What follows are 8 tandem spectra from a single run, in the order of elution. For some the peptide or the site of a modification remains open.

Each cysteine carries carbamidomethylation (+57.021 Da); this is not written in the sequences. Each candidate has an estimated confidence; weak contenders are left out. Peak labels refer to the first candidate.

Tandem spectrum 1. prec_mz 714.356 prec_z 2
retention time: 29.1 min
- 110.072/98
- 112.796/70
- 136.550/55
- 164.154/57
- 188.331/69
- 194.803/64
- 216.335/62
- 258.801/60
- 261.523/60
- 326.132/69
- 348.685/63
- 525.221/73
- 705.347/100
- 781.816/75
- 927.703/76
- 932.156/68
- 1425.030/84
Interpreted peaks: y8 705.35, H immonium 110.07, b6 525.22, b3 326.13
Best candidate: MGHAGAVVSGGQGTAK, 60% / something unlisted, 40%

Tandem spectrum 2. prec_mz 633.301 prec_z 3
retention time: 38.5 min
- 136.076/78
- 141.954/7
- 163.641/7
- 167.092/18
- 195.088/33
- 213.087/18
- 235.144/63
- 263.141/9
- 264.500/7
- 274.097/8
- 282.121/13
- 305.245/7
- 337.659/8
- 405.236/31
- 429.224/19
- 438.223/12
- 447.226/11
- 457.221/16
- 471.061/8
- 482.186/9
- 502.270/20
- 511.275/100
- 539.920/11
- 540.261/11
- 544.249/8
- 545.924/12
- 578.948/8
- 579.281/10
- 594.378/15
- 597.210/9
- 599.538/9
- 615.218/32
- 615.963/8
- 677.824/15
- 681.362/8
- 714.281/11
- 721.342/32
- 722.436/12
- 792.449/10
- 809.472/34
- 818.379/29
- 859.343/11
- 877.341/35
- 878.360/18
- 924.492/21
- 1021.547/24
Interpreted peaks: y8²⁺ 511.28, Y immonium 136.08, a2 235.14, b8 877.34, y6 809.47, int GH 195.09, y12²⁺ 721.34, y6²⁺ 405.24, y14²⁺ 818.38, y8 1021.55, y7 924.49, y8-H2O²⁺ 502.27, a4 429.22, int GH-CO 167.09, int DP 213.09, b4 457.22, y4 594.38, y11²⁺ 677.82, int GHS 282.12, y5 722.44, y14³⁺ 545.92, b8-H2O 859.34, y15³⁺+i 579.28, y6-NH3 792.45, b2 263.14, b5 544.25, y15³⁺ 578.95
Best candidate: YVGHSMSDPDSQYRKK, 99%

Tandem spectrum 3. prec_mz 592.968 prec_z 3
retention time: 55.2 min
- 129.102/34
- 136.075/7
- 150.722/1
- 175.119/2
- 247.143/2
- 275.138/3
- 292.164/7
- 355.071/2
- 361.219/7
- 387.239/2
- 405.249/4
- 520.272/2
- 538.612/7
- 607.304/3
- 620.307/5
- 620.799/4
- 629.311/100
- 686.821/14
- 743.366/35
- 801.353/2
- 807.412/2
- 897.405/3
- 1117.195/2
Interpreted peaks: y11²⁺ 629.31, y13²⁺ 743.37, y12²⁺ 686.82, Y immonium 136.08, y3 361.22, y14³⁺ 538.61, b2 292.16, y11-H2O²⁺ 620.31, y11-NH3²⁺ 620.80, b3 405.25, b2-NH3 275.14, y1 175.12, y14²⁺ 807.41, b3-H2O 387.24, b4 520.27
Best candidate: YKLDPSTPRENDVSR, 90%

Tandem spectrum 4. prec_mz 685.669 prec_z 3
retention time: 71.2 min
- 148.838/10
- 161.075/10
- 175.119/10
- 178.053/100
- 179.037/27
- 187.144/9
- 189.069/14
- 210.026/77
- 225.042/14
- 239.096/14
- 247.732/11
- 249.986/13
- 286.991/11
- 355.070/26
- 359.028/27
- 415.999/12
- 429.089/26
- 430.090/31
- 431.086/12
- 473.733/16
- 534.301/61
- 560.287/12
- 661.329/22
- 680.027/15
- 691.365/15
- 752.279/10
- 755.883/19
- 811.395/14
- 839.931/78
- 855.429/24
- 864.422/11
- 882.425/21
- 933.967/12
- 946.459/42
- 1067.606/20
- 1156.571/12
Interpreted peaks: y16²⁺ 839.93, y10²⁺ 534.30, y10 1067.61, y14²⁺ 755.88, y13²⁺ 691.37, b2 189.07, y18²⁺ 933.97, a2 161.08, y1 175.12
Best candidate: GMSTPAEAQDPSLTSPPGRR, 90%

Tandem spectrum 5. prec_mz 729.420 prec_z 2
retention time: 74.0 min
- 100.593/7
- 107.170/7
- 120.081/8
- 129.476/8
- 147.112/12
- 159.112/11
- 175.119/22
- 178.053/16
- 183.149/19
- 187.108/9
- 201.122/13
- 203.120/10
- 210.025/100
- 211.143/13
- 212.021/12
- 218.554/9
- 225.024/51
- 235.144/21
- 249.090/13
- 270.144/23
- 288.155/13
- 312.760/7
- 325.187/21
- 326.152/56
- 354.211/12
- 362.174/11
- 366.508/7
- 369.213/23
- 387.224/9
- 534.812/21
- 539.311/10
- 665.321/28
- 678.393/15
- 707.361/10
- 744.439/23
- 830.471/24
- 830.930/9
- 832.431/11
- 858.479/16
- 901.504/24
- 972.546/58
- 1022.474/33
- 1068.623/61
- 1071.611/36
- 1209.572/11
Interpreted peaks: y9 972.55, y10 1071.61, y8 901.50, y7 830.47, b3-H2O 270.14, b4-H2O 369.21, y1 175.12, b3 288.16, a2 159.11, b2 187.11, b4 387.22
Best candidate: SVTVVAASLEKTPR, 99%

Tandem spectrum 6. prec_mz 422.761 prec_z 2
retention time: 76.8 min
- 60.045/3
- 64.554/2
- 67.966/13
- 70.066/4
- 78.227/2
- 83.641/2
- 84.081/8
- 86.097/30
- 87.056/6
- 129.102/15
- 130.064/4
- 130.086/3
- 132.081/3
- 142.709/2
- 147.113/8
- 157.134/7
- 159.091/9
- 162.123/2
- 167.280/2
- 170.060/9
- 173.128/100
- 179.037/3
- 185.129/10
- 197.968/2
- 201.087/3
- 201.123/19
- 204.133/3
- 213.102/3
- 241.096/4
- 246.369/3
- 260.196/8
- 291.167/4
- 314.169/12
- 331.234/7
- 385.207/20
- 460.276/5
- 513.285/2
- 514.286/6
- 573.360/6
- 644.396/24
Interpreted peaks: a2 173.13, L/I immonium 86.10, y6 644.40, int ALEA 385.21, b2 201.12, y1-H2O 129.10, int ALE 314.17, int LA 185.13, y1 147.11, K-NH3 immonium 84.08, y2 260.20, int LA-CO 157.13, y3 331.23, y5 573.36, b5 514.29, y4 460.28, y1-NH3 130.09, a1 60.05, int EA 201.09
Best candidate: SLALEAIK, 99%

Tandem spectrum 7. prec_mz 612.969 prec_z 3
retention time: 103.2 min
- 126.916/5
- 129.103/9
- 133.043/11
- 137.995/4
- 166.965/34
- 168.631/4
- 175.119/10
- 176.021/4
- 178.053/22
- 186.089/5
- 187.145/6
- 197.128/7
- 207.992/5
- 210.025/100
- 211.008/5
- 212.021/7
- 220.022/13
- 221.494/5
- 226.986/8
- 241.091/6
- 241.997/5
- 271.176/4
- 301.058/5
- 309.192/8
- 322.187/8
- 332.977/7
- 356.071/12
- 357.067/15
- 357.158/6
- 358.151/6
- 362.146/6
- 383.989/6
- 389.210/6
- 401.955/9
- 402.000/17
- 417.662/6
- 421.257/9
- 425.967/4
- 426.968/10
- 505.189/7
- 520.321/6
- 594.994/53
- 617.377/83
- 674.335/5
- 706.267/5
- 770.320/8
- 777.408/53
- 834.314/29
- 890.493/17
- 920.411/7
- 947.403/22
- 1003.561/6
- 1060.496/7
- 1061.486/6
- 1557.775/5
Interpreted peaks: y5 617.38, y6 777.41, b8 834.31, b9 947.40, y7 890.49, C(cam) immonium 133.04, y1 175.12, y3 421.26, b8-CH4SO 770.32, y2 322.19, y5²⁺ 309.19, b10 1060.50, b4 505.19, b8²⁺ 417.66, b3 358.15, y4 520.32, int CPV 357.16, y6²⁺ 389.21, y8 1003.56, b7 706.27
Best candidate: GHYM[Oxidation]SGGQLLCPVVFR, 99%

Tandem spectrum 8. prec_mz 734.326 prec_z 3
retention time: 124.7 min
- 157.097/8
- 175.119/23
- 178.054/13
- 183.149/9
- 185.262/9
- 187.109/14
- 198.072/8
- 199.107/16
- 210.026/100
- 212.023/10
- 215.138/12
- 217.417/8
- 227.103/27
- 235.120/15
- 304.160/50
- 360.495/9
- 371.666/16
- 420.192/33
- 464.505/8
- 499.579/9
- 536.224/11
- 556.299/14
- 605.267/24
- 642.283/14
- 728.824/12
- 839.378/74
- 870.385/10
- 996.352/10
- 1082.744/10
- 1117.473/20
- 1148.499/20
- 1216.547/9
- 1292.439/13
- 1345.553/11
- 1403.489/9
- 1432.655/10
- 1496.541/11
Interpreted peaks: y6 839.38, y2 304.16, y6²⁺ 420.19, int PE 227.10, y4 605.27, y1 175.12, y8 1117.47, y5²⁺ 371.67, int PE-CO 199.11, int PH 235.12, int PETWQ 642.28, a2 187.11, b11-NH3 1345.55, int DPHW 536.22, y9 1216.55
Best candidate: VDPETWQEVYDPHWDER, 90%

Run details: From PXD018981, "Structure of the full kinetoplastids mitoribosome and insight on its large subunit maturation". Species in the dataset: Leishmania tarentolae and Trypanosoma cruzi cruzi. Digestion: trypsin. MS instrument: Q Exactive.